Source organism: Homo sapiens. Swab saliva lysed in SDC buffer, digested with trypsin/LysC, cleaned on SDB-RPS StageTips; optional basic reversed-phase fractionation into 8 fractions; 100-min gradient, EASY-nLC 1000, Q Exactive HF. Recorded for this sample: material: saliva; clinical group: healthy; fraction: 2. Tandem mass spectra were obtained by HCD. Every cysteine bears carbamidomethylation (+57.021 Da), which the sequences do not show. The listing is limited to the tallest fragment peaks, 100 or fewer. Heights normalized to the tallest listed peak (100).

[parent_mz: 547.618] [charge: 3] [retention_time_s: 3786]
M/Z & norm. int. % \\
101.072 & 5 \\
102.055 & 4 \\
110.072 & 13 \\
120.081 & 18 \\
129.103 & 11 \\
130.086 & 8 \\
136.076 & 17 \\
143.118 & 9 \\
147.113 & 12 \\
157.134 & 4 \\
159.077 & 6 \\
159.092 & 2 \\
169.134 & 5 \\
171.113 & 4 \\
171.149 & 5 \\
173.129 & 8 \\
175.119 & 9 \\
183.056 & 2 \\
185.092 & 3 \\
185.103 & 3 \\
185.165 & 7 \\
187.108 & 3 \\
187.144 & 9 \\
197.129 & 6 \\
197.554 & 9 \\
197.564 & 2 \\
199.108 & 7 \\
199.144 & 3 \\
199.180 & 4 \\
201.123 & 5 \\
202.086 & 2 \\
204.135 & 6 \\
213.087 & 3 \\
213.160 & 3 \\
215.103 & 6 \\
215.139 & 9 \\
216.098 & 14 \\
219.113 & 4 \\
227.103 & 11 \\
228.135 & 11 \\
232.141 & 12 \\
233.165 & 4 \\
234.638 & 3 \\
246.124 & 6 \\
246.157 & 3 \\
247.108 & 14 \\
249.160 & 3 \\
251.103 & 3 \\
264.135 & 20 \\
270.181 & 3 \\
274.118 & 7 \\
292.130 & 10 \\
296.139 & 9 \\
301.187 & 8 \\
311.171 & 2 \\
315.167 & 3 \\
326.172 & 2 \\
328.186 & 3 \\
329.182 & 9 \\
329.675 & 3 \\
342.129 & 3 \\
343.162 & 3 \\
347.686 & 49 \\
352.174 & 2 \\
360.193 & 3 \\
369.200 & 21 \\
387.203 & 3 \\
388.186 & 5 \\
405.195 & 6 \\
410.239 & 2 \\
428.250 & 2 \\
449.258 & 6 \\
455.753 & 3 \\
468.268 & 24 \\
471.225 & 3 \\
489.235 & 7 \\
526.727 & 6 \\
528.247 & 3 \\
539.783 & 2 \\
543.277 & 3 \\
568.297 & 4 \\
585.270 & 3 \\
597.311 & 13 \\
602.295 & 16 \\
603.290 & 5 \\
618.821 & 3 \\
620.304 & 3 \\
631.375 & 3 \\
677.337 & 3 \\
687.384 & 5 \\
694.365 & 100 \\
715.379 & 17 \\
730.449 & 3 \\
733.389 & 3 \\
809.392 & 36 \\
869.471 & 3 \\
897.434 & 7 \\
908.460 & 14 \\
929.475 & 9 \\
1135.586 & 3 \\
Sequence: QYLTGGLVDPEVHGR
P(correct): 99%
PTMs: none
Calculated mass: 1639.8318 Da
Bonds covered: 13 of 14
Source protein: Desmoplakin (DSP, P15924)
Explained peaks: 694.365 is y6; 347.686 is y6²⁺; 809.392 is y7; 468.268 is y4; 369.200 is y3; 264.135 is a2; 715.379 is b7-H2O; 136.076 is imm(Y); 602.295 is b6-H2O; 908.460 is y8; 216.098 is TGG internal; 110.072 is imm(H); 597.311 is y5; 232.141 is y2; 228.135 is GGL internal; 227.103 is PE internal; 292.130 is b2; 143.118 is GL-CO internal; 929.475 is b9-H2O; 215.139 is LT internal; 175.119 is y1; 329.182 is LTGG internal; 187.144 is LT-CO internal; 274.118 is b2-H2O; 489.235 is b4-NH3; 199.108 is PE-CO internal; 185.165 is LV-CO internal; 215.103 is VD internal; 405.195 is y7²⁺; 197.129 is LT-H2O internal; 159.077 is TG internal; 101.072 is a1; 388.186 is b3-NH3; 568.297 is y11²⁺; 171.113 is GL internal; 102.055 is imm(E); 387.203 is b3-H2O; 234.638 is y4²⁺; 620.304 is b6; 213.160 is LV internal; 618.821 is y12²⁺; 270.181 is GLV internal; 1135.586 is y11; 185.103 is y3²⁺; 733.389 is b7; 185.092 is DP-CO internal; 213.087 is DP internal; 187.108 is VD-CO internal; 677.337 is y6-NH3; 342.129 is DPE internal; 328.186 is LVD internal; 352.174 is y3-NH3; 539.783 is y10²⁺; 326.172 is PEV internal